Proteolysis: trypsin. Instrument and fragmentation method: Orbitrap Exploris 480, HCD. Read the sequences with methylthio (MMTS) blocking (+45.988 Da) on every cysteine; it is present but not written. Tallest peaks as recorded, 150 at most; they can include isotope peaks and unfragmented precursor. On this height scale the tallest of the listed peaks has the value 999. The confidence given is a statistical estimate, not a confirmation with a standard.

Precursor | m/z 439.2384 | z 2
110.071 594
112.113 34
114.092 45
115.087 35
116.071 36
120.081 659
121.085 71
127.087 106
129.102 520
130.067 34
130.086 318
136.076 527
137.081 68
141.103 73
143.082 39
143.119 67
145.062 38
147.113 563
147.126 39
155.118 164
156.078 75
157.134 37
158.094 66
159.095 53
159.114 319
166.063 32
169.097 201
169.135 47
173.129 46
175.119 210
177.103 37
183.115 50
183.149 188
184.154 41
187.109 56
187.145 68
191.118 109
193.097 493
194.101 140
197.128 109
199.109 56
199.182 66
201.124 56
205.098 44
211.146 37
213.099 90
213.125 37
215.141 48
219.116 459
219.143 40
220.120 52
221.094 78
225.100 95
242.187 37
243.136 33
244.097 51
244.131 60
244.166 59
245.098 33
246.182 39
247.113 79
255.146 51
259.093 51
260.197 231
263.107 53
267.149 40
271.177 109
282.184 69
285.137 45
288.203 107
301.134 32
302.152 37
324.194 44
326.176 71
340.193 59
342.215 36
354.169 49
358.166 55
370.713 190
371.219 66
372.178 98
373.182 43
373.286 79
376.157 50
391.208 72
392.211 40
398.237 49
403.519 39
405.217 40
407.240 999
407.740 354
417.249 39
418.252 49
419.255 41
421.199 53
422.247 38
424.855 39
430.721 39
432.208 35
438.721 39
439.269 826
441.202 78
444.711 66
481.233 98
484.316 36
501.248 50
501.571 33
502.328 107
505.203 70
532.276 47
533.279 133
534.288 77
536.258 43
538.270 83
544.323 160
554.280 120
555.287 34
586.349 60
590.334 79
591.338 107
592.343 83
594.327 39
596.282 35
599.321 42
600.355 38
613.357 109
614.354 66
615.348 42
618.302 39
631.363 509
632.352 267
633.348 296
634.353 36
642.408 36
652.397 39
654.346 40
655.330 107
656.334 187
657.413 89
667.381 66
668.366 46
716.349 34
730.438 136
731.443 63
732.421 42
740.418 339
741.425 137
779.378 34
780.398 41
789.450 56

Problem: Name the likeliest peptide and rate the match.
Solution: M(+15.99)VEEILK
Probability: 0.99

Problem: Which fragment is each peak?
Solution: 147.11 y1; 260.20 y2; 373.29 y3; 502.33 y4; 631.36 y5; 730.44 y6; 247.11 b2; 376.16 b3; 505.20 b4; 129.10 y1-H2O; 130.09 y1-NH3; 242.19 y2-H2O; 484.32 y4-H2O; 613.36 y5-H2O; 183.12 b2-CH4SO; 441.20 b4-CH4SO; 219.12 a2; 407.24 precursor-CH4SO++; 430.72 precursor-NH3++; 220.12 a2 M+1; 407.74 precursor-CH4SO++ M+1; 731.44 y6 M+1

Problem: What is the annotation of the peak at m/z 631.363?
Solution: The ion observed at m/z 631.363 is y5. It represents the last 5 residues (EEILK), charge 1+.

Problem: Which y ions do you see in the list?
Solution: y1, y2, y3, y4, y5 and y6.

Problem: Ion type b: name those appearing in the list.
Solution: b2, b3 and b4.